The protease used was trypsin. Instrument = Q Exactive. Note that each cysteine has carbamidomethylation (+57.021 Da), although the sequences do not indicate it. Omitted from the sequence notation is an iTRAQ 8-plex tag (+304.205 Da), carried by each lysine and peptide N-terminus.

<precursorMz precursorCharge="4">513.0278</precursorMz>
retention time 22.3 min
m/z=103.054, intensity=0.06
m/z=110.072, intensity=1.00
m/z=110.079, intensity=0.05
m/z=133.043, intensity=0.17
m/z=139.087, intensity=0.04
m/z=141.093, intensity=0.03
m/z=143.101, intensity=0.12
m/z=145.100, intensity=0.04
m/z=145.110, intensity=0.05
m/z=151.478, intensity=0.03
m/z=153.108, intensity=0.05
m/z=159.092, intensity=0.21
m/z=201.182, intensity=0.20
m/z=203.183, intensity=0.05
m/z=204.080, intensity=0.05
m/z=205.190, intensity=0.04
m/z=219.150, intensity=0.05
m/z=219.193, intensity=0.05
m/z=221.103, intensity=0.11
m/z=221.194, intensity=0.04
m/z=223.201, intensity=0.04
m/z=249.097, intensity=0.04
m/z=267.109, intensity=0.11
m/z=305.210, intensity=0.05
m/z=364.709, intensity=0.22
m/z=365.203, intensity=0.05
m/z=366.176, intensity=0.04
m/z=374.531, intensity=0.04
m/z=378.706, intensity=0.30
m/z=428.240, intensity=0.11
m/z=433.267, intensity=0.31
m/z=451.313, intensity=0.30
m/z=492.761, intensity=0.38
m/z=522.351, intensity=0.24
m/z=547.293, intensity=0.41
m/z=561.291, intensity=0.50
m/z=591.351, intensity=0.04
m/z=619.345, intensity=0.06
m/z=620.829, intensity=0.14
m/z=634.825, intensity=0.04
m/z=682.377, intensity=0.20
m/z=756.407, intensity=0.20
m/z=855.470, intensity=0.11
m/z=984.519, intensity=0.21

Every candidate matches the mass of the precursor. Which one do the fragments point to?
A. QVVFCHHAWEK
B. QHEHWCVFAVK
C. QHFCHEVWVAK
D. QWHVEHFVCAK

D (QWHVEHFVCAK).

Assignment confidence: very high
Peak annotations:
451.313	y1 +K
522.351	y2 +A
682.377	y3 +C
433.267	b1 +Q
619.345	b2 +W
756.407	b3 +H
378.706	b3++
855.470	b4 +V
428.240	b4++
984.519	b5 +E
492.761	b5++
561.291	b6++ +H
374.531	b6+++
634.825	b7++ +F
591.351	a2
249.097	EH-H2O internal
267.109	EH internal
366.176	HVE internal
110.072	imm(H)
133.043	imm(C(cam))
159.092	imm(W)
305.210	tag ion